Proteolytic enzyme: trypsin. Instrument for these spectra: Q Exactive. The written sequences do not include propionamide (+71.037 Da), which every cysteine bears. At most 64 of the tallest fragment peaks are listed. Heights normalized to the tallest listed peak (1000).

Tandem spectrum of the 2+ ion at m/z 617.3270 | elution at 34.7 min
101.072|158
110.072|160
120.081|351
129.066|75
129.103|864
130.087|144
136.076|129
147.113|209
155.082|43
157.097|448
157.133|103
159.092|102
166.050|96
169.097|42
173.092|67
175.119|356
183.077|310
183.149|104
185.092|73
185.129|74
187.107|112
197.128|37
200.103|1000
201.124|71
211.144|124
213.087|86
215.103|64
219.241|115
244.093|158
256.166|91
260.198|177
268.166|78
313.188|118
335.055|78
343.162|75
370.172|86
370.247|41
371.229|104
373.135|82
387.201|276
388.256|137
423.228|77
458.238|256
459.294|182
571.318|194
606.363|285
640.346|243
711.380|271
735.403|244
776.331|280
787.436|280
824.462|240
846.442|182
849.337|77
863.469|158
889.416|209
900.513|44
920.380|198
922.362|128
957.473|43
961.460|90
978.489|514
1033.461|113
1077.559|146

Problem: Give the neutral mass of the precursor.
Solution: That works out to 1232.639 Da: (m/z − 1.00728) × 2.

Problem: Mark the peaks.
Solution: 147.113 (y1 +K), 260.198 (y2 +L), 388.256 (y3 +Q), 459.294 (y4 +A), 606.363 (y5 +F), 735.403 (y6 +E), 863.469 (y7 +Q), 978.489 (y8 +D), 1077.559 (y9 +V), 157.097 (b2 +GV), 256.166 (b3 +V), 130.087 (y1-NH3), 370.247 (y3-H2O), 371.229 (y3-NH3), 846.442 (y7-NH3), 423.228 (y7-H2O^2), 961.460 (y8-NH3), 129.103 (a2), 313.188 (internal AQL), 343.162 (internal VDQ), 373.135 (internal DQE), 101.072 (imm(Q)), 120.081 (imm(F))

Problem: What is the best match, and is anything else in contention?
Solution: GVVDQEFAQLK
How sure: 0.99

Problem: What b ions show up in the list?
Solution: b2 and b3.

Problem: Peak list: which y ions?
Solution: y1, y2, y3, y4, y5, y6, y7, y8 and y9.